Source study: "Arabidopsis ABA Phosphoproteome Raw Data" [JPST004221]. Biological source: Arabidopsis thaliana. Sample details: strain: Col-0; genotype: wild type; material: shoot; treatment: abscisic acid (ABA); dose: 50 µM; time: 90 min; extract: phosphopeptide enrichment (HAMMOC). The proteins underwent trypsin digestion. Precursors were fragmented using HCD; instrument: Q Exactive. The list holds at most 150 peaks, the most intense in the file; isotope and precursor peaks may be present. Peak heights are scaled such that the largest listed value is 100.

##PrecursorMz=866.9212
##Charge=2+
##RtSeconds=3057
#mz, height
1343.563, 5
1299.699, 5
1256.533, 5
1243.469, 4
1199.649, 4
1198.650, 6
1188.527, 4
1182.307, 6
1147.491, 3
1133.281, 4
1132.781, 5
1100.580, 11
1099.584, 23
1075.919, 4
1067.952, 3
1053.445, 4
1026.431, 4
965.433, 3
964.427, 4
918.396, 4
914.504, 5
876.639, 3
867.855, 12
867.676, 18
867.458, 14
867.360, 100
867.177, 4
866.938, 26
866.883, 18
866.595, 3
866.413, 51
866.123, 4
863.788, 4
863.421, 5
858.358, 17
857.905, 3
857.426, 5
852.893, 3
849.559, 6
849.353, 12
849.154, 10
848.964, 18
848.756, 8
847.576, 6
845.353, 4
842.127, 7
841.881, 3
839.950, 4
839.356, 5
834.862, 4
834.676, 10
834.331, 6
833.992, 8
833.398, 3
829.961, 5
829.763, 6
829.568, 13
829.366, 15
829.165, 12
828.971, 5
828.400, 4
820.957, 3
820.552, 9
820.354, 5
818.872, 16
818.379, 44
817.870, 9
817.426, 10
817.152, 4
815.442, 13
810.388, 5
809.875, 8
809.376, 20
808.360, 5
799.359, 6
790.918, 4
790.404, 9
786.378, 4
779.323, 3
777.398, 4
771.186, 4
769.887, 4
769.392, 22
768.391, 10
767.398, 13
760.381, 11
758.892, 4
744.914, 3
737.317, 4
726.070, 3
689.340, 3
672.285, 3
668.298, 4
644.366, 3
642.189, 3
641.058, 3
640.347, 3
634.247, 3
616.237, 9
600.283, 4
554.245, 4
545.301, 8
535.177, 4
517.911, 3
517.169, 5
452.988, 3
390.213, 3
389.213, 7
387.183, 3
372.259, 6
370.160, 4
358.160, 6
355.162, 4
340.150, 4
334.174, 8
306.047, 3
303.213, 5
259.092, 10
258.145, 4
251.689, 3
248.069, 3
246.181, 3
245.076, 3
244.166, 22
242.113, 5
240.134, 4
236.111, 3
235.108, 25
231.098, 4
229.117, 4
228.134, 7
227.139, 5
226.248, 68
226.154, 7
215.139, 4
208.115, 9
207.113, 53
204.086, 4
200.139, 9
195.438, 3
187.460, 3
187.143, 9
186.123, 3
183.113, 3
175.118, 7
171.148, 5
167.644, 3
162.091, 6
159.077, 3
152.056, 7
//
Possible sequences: {"N[Deamidated]C[Carbamidomethyl]SATVGQVGNVGVNQK": "85%"}
Precursor mass error: +4.0 ppm
Explained intensity: 10%
Backbone bonds with an ion: 8 of 16
Measured neutral mass: 1731.828 Da
Assignments: 389.213 = y3, 545.301 = y5, 644.366 = y6, 815.442 = y8, 914.504 = y9, 1099.584 = y11, 1198.650 = y12, 1299.699 = y13, 535.177 = b5, 634.247 = b6, 918.396 = b9, 1188.527 = b12, 258.145 = y2-NH3, 517.169 = b5-H2O, 616.237 = b6-H2O, 248.069 = a2, 857.905 = precursor-H2O++, 390.213 = y3 iso1, 1100.580 = y11 iso1, 1199.649 = y12 iso1